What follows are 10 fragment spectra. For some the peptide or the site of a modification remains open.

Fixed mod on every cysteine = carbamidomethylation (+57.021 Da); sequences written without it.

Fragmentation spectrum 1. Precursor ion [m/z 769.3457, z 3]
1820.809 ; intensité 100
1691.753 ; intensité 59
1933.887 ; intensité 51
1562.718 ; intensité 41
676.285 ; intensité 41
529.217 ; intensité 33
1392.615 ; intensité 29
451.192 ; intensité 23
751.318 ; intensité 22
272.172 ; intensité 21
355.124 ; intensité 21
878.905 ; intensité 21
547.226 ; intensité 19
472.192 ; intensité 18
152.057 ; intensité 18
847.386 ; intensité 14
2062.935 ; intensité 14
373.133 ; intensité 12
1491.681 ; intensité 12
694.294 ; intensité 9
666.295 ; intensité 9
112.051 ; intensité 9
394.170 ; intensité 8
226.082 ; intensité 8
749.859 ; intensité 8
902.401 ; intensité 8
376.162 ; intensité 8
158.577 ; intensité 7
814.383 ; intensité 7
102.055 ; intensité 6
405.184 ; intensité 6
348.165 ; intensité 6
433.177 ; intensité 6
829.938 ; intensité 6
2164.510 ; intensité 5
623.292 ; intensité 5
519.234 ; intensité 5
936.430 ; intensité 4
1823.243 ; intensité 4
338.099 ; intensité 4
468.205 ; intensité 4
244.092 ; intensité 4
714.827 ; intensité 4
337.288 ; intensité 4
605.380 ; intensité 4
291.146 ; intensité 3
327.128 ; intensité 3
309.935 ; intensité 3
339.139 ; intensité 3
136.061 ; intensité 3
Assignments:
* 1820.809 = y17
* 1691.753 = y16
* 1933.887 = y18
* 1562.718 = y15
* 1392.615 = y13
* 272.172 = y2
* 355.124 = b3-H2O
* 2062.935 = y19
* 373.133 = b3
* 1491.681 = y14
* 226.082 = b2-H2O
* 902.401 = y17-NH3^2+
* 102.055 = a1
* 623.292 = y12^2+
* 468.205 = b4-H2O
* 244.092 = b2
Putative peptide: ENELEEAVM[Oxidation]SDRDTGAAAEPR
Assignment confidence: probable, 90%
Runners-up: -
Theoretical neutral mass: 2305.0128 Da | Precursor mass error: +1.1 ppm | Matched intensity: 53% | Cleavages seen: 9 of 20 | Protein's organism: Escherichia coli | Measured neutral mass: 2305.015 Da

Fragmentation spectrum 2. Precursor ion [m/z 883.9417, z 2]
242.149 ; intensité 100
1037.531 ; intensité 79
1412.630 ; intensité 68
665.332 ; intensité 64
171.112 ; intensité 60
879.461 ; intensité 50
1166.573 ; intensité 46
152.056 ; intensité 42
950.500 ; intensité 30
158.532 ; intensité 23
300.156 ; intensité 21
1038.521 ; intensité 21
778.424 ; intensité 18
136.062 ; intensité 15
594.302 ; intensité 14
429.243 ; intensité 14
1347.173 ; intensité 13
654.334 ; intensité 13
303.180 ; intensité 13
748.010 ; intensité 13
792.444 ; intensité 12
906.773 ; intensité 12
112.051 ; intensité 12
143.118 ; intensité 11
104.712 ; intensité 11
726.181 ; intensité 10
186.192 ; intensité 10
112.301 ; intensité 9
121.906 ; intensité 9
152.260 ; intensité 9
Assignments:
* 242.149 = b3
* 1037.531 = y10
* 1412.630 = y13
* 665.332 = y6
* 171.112 = b2
* 879.461 = y8
* 1166.573 = y11
* 950.500 = y9
* 300.156 = int. AID
* 778.424 = y7
* 594.302 = y5
* 143.118 = a2
Putative peptide: AVAIDMESATIAAQGYR
Assignment confidence: confident, 99%
Runners-up: -
Theoretical neutral mass: 1765.8669 Da | Precursor mass error: +1.1 ppm | Matched intensity: 68% | Cleavages seen: 10 of 16 | Protein's organism: Escherichia coli | Measured neutral mass: 1765.869 Da

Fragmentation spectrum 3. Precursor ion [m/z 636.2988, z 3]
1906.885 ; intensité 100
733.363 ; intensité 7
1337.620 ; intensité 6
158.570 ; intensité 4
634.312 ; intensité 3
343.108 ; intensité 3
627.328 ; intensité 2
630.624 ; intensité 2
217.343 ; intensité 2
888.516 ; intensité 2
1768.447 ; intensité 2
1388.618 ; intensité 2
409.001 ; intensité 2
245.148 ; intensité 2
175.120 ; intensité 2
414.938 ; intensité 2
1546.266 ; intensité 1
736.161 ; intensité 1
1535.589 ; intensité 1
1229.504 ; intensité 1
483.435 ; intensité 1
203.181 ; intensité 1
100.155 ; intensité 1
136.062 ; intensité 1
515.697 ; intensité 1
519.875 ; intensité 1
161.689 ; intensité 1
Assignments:
* 1906.885 = precursor
* 733.363 = y6
* 1337.620 = y11
* 343.108 = b3
* 630.624 = precursor-NH3^3+
* 245.148 = y4^2+
* 175.120 = y1
Putative peptide: [Gln->pyro-Glu]-QCAVKQYQNAEDTRGR
Assignment confidence: probable, 90%
Runners-up: -
Theoretical neutral mass: 1905.8752 Da | Precursor mass error: -0.3 ppm | Matched intensity: 78% | Cleavages seen: 5 of 15 | Protein's organism: Escherichia coli | Measured neutral mass: 1905.875 Da

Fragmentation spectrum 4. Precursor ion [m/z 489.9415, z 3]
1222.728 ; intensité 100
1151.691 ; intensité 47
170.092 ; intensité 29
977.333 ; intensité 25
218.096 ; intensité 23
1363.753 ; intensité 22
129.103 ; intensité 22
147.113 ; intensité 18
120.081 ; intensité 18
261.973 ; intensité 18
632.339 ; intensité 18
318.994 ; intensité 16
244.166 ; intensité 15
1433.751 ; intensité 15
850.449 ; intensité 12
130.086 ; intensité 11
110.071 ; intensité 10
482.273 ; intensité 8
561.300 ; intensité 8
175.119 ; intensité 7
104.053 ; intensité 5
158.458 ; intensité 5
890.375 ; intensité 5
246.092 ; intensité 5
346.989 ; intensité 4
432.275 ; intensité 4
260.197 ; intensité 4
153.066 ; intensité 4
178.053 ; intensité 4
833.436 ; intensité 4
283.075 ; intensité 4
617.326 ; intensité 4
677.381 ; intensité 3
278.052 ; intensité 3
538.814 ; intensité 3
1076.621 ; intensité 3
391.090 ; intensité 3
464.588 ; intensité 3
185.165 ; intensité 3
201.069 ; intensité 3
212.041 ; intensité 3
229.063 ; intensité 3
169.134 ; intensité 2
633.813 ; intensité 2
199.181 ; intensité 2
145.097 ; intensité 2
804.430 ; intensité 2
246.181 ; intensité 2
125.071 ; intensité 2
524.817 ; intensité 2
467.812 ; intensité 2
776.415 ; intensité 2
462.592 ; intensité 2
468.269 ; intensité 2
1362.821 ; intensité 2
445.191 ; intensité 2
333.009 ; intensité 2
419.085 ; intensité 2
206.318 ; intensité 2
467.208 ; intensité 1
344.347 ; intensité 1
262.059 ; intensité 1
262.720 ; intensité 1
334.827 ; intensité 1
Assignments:
* 1222.728 = y11
* 1151.691 = y10
* 218.096 = a2
* 129.103 = y1-H2O
* 147.113 = y1
* 130.086 = y1-NH3
* 110.071 = immonium H
* 104.053 = immonium M
* 246.092 = b2
* 260.197 = y2
* 677.381 = y12^2+
* 229.063 = b2-NH3
Putative peptide: NMAGSLVRHEIIK
Assignment confidence: probable, 90%
Runners-up: -
Theoretical neutral mass: 1466.8028 Da | Precursor mass error: -0.1 ppm | Matched intensity: 45% | Cleavages seen: 5 of 12 | Protein's organism: Escherichia coli | Measured neutral mass: 1466.803 Da

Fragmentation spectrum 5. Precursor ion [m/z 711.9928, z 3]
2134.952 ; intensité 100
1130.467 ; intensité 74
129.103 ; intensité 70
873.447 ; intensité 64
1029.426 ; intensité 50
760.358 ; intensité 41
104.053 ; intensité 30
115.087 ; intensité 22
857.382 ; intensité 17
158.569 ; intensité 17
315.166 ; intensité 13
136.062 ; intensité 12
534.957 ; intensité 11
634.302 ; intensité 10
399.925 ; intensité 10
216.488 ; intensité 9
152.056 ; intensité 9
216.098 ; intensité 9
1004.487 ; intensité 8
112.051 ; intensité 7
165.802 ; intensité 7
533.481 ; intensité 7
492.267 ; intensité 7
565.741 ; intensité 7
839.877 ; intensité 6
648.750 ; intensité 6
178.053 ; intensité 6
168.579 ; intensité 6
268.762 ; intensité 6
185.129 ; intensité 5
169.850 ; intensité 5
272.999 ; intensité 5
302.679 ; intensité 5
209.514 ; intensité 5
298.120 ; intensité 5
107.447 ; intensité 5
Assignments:
* 1130.467 = y10
* 129.103 = y1-H2O
* 873.447 = b8
* 1029.426 = y9
* 760.358 = b7
* 104.053 = immonium M
* 857.382 = y7
* 315.166 = b6^2+
* 216.098 = int. QS
* 1004.487 = b9
* 492.267 = y4
* 565.741 = y10^2+
Putative peptide: KQSVDAMLMTGDSYDCGKK
Assignment confidence: probable, 90%
Runners-up: -
Theoretical neutral mass: 2132.9541 Da | Precursor mass error: +1.2 ppm | Matched intensity: 57% | Cleavages seen: 7 of 18 | Protein's organism: Escherichia coli | Measured neutral mass: 2132.957 Da

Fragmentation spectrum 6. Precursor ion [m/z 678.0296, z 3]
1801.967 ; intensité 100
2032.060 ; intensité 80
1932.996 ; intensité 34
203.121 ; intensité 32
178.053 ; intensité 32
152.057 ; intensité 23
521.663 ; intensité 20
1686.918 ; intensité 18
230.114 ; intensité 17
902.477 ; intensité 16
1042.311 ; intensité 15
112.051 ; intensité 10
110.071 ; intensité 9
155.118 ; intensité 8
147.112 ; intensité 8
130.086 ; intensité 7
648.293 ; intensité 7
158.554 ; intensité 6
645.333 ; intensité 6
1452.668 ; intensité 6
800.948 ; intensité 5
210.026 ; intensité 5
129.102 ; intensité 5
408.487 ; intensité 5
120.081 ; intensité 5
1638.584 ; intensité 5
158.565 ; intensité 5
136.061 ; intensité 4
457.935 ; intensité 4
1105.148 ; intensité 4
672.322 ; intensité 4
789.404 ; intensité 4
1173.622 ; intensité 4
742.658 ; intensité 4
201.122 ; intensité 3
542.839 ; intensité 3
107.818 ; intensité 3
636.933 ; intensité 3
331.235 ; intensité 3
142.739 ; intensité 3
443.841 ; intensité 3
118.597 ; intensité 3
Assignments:
* 1801.967 = y16
* 2032.060 = precursor
* 1932.996 = y17
* 203.121 = a2
* 1686.918 = y15
* 147.112 = y1
* 130.086 = y1-NH3
* 129.102 = y1-H2O
* 201.122 = y2-NH3
* 331.235 = y3
Putative peptide: VMDSNDLEKERGITILAK
Assignment confidence: probable, 90%
Runners-up: -
Theoretical neutral mass: 2031.0670 Da | Precursor mass error: -0.0 ppm | Matched intensity: 54% | Cleavages seen: 5 of 17 | Protein's organism: Escherichia coli | Measured neutral mass: 2031.067 Da

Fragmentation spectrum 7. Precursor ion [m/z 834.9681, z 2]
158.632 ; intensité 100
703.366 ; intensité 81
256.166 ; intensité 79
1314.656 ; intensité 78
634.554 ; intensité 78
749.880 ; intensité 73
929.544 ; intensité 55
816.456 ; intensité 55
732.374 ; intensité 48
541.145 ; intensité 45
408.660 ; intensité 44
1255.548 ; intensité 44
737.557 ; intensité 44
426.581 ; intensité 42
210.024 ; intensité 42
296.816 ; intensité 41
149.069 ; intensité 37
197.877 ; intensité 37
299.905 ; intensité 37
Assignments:
* 703.366 = y7
* 256.166 = b3
* 929.544 = y9
* 816.456 = y8
Putative peptide: GVVVQDAALLESGAAIR
Assignment confidence: probable, 90%
Runners-up: -
Theoretical neutral mass: 1667.9206 Da | Precursor mass error: +0.6 ppm | Matched intensity: 25% | Cleavages seen: 4 of 16 | Protein's organism: Escherichia coli | Measured neutral mass: 1667.922 Da

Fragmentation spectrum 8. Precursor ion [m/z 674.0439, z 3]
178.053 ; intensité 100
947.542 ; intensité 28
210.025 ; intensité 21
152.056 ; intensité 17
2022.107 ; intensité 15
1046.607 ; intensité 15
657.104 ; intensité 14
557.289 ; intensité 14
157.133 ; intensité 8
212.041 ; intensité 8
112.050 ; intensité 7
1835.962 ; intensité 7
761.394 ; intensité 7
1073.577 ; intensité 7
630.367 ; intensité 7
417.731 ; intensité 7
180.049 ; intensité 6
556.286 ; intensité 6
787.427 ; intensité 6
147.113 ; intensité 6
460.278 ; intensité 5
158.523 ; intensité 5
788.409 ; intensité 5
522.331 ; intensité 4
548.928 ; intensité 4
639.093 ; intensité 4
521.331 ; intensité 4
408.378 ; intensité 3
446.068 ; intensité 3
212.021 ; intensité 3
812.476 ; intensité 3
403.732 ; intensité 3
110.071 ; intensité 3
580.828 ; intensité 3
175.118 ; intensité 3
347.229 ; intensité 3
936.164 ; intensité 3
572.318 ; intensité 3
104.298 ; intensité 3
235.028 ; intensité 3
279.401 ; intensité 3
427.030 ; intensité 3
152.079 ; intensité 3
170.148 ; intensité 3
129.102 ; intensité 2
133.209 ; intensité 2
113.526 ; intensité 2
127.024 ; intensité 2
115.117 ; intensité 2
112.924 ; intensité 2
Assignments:
* 947.542 = b8
* 1046.607 = b9
* 761.394 = y7
* 1073.577 = y10
* 630.367 = b11^2+
* 417.731 = b7^2+
* 147.113 = y1
* 521.331 = b4
* 110.071 = immonium H
* 580.828 = b10^2+
* 347.229 = y3
* 572.318 = y5-NH3
* 129.102 = y1-H2O
Putative peptide: RVKHPSEIVNVGDEITVK
Assignment confidence: probable, 90%
Runners-up: -
Theoretical neutral mass: 2019.1113 Da | Precursor mass error: -0.7 ppm | Matched intensity: 23% | Cleavages seen: 8 of 17 | Protein's organism: Escherichia coli | Measured neutral mass: 2019.110 Da

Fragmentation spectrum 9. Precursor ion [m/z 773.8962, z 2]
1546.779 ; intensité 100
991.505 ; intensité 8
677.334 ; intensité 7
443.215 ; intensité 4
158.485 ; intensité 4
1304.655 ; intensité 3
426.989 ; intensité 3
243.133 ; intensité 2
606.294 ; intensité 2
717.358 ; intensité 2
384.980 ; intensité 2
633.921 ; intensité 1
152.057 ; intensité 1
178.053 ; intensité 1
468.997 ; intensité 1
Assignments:
* 1546.779 = precursor
* 991.505 = y9
* 677.334 = y6
* 443.215 = b4
* 1304.655 = y12
* 243.133 = b2
* 606.294 = y5
* 717.358 = y13^2+
Putative peptide: IEEALGEKAPYNGR
Assignment confidence: probable, 90%
Runners-up: -
Theoretical neutral mass: 1545.7787 Da | Precursor mass error: -0.6 ppm | Matched intensity: 90% | Cleavages seen: 6 of 13 | Protein's organism: Escherichia coli | Measured neutral mass: 1545.778 Da

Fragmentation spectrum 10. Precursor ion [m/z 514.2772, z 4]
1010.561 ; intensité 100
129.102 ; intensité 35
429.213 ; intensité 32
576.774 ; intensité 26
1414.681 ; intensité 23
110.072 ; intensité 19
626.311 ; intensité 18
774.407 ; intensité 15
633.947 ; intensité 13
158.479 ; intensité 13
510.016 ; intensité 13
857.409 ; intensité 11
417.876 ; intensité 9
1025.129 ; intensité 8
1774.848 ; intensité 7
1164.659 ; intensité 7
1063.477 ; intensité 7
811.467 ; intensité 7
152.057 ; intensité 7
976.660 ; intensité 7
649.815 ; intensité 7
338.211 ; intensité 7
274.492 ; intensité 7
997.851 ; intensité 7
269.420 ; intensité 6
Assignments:
* 129.102 = y1-H2O
* 429.213 = y8^2+
* 576.774 = y11^2+
* 1414.681 = y13
* 110.072 = immonium H
* 626.311 = y12^2+
* 510.016 = precursor-NH3^4+
* 857.409 = y8
* 417.876 = y12^3+
Putative peptide: KIKAAQYVASHPGEVCPAK
Assignment confidence: possible, 60%
Runners-up: -
Measured neutral mass: 2053.080 Da

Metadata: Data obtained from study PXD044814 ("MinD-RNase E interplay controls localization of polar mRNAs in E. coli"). Sample organism: Escherichia coli. The study asks which proteins localize E. coli mRNAs to the cell poles. Polar transcripts tagged with MS2 binding sites, or an untagged binding-site control, were expressed in a minicell-producing strain. Proteins bound to MS2-GFP were pulled down from purified minicells with anti-GFP and identified by LC-MS/MS. Proteolytic enzyme: trypsin. Acquired on Q Exactive Plus. Charge deconvolution was applied to those fragments whose charge was readable.